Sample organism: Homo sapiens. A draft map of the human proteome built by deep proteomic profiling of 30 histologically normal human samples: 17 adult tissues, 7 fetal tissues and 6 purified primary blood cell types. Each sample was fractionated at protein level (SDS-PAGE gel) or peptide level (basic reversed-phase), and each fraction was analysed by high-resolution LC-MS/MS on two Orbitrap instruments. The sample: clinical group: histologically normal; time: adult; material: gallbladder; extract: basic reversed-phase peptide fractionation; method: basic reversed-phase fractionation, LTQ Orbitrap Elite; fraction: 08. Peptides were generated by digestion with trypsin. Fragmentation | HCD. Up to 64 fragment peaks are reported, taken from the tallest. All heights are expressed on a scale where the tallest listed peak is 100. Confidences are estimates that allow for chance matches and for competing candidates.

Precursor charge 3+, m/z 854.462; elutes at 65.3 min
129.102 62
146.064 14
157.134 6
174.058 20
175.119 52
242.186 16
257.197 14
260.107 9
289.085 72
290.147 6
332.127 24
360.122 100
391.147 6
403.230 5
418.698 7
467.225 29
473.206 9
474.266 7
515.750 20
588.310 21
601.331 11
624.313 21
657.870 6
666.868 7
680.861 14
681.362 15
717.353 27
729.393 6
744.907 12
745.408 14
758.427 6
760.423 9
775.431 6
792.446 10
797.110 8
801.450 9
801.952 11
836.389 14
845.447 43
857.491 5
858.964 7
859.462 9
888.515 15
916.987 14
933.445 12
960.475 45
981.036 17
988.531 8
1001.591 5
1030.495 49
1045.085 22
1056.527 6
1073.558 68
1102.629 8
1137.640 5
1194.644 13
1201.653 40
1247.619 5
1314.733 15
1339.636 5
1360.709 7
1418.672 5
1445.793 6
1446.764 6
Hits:
1. [+42.0106]-MDAIKKKMQMLKLDKENALDR, 0.50
2. [+42.0106]-MDAIKKKMQMLKLDKENAIDR, 0.50
Measured neutral mass: 2560.364 Da
Interpreted peaks for the first candidate: a1 (146.064), b1 (174.058), y1 (175.119), internal IK (242.186), internal KK (257.197), internal MQ (260.107), b2 (289.085), y2 (290.147), a3 (332.127), b3 (360.122), internal MQM (391.147), y3 (403.230), b4 (473.206), y4 (474.266), y5 (588.310), y10++ (601.331), b10++ (624.313), y11++ (657.870), b11++ (680.861), b11++ 13C (681.362), y6 (717.353), b6 (729.393), b12++ (744.907), b12++ 13C (745.408), b13-H2O++ (792.446), b13++ (801.450), b13++ 13C (801.952), y7 (845.447), b7 (857.491), b14++ (858.964), b14++ 13C (859.462), y15++ (916.987), y8 (960.475), y16++ (981.036), b8 (988.531), y17++ (1045.085), y9-NH3 (1056.527), y9 (1073.558), y10 (1201.653), b10 (1247.619), y11 (1314.733), b11 (1360.709)